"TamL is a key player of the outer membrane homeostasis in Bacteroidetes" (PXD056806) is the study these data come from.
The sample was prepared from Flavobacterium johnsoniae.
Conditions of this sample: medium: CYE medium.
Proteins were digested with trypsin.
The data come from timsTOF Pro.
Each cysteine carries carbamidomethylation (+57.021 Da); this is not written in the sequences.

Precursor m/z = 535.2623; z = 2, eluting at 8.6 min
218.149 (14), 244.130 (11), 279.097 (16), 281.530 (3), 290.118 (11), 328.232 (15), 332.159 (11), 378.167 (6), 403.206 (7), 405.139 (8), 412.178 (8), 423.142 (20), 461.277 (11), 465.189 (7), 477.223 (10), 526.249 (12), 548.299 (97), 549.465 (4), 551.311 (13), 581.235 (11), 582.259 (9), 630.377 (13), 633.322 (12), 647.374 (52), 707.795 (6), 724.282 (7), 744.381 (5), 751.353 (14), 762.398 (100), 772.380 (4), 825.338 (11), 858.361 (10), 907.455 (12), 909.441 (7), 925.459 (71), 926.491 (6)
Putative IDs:
#1 GSYDVSDKAK [very high, 99%]
Modified residues: none; Precursor error: +1.2 ppm; Protein match: Chemotaxis protein MotB (SAMN05444388_11065, A0A1M5SNU0); Observed mass: 1068.510 Da; Stretches of unproven order: G1-S2, A9-K10
Fragment assignments: 218.149: y2 | 244.130: internal DK | 279.097: internal YD | 290.118: b3-H2O | 328.232: y3-H2O | 378.167: internal YDV | 405.139: b4-H2O | 461.277: y4 | 526.249: precursor-H2O++ | 548.299: y5 | 647.374: y6 | 724.282: b7 | 744.381: y7-H2O | 762.398: y7 | 907.455: y8-H2O | 925.459: y8